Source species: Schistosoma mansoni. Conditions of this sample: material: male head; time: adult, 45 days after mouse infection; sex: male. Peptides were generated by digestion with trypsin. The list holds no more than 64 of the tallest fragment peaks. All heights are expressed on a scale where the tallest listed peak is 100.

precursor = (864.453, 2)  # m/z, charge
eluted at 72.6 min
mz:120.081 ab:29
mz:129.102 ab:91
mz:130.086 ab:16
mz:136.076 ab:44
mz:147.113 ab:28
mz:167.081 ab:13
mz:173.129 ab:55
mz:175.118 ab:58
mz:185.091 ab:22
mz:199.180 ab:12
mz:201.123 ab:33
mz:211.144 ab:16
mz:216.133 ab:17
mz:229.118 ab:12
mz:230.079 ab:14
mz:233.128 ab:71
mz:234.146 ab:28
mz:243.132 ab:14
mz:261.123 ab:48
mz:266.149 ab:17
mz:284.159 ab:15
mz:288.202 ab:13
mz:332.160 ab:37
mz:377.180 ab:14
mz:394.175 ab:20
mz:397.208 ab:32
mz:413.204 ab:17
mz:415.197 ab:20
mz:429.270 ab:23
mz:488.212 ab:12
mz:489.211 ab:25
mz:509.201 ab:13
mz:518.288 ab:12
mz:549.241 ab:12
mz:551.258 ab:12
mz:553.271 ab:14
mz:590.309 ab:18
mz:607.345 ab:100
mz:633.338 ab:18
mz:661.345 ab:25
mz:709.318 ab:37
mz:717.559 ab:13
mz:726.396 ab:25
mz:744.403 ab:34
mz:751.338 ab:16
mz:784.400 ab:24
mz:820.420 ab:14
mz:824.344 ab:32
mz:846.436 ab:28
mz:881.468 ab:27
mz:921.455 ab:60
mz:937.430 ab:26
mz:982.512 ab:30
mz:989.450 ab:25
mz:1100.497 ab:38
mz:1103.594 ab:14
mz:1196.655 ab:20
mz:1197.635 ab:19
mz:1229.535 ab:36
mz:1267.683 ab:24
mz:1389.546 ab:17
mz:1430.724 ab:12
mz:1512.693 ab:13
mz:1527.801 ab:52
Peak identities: y1 at 147.11 | y2 at 234.15 | y3 at 397.21 | y5 at 607.35 | y6 at 744.40 | y7 at 881.47 | y8 at 982.51 | y10 at 1196.66 | y11 at 1267.68 | y12 at 1430.72 | y13 at 1527.80 | b2 at 201.12 | y1-18 at 129.10 | y1-17 at 130.09 | y2-18 at 216.13 | y6-18 at 726.40 | a2 at 173.13 | internal PYA at 332.16 | immonium Y at 136.08
Likeliest peptide: SLPYATLTHHPLYSK, fairly confident
Elemental formula: C81H122N20O22
Intensity explained: 41%
Cleavages seen: 11 of 14
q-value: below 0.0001
Apparently also in the isolation window: SKPSVEYIDSLDSC(+57.02)K (2+, m/z 864.41): y3 at 394.18 | y4 at 509.20 | y6 at 709.32 | y7 at 824.34 | y8 at 937.43 | y9 at 1100.50 | y10 at 1229.54 | y13 at 1512.69